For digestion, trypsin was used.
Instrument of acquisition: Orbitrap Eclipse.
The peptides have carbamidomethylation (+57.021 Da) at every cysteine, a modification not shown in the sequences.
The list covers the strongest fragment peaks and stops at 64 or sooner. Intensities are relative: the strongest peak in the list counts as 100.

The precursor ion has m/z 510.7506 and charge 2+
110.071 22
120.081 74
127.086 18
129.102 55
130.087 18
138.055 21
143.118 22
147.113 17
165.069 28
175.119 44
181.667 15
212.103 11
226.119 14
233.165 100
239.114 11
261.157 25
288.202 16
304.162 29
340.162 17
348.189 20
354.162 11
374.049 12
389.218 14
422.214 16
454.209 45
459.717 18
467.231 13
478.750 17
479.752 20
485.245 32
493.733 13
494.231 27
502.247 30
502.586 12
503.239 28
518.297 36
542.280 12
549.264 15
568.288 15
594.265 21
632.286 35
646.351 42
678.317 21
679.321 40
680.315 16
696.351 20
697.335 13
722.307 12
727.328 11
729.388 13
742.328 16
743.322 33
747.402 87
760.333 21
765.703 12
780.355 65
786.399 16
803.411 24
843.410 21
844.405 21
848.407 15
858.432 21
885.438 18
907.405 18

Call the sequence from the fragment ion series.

For precursor m/z 510.7506 and charge 2+: neutral mass 1019.487 Da.

y ladder, read from the C-terminal end, beginning with water plus a proton (19.018):
y1 147.113: +128.095 = K
y3 348.189: +201.076 = possibly N + S (order not shown)
y4 485.245: +137.056 = H
y5 632.286: +147.041 = M(+15.99)
y7 907.405: +275.119 = possibly F + Q, or K + M(+15.99) (order not shown)
End of the y ladder to MH+: 113.09 = L/I

b series, read from the N-terminus, beginning at a proton (1.007):
b2 261.157: +260.150 = possibly F + L/I (order not shown)
b3 389.218: +128.061 = Q
b(n) 760.333: +371.115 = a stretch that the mass alone does not identify
Final b -> MH+ less water: 242.15 = possibly K + N (order not shown)

Between the cleavages of b 261.157 and y 907.405, by the precursor mass: 147.06 = F
Between the cleavages of b 760.333 and y 348.189, by the precursor mass: 87.02 = S
Between the cleavages of b 760.333 and y 147.113, by the precursor mass: 114.06 = N

The peptide comes out as LFQM[Oxidation]HSNK, calculated mass 1019.486 Da. The steps do not tell L from I, so the letters chosen there are not shown by the ladders.

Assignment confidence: confident, 99%
Fragment assignments: 147.113 y1, 348.189 y3, 485.245 y4, 632.286 y5, 907.405 y7, 454.209 y7(2+), 261.157 b2, 389.218 b3, 760.333 b6, 129.102 y1-H2O, 130.087 y1-NH3, 467.231 y4-H2O, 568.288 y5-CH4SO, 843.410 y7-CH4SO, 696.351 b6-CH4SO, 742.328 b6-H2O, 743.322 b6-NH3, 233.165 a2, 478.750 parent-CH4SO(2+), 110.071 Imm-H, 120.081 Imm-F, 844.405 y7-CH4SO iso1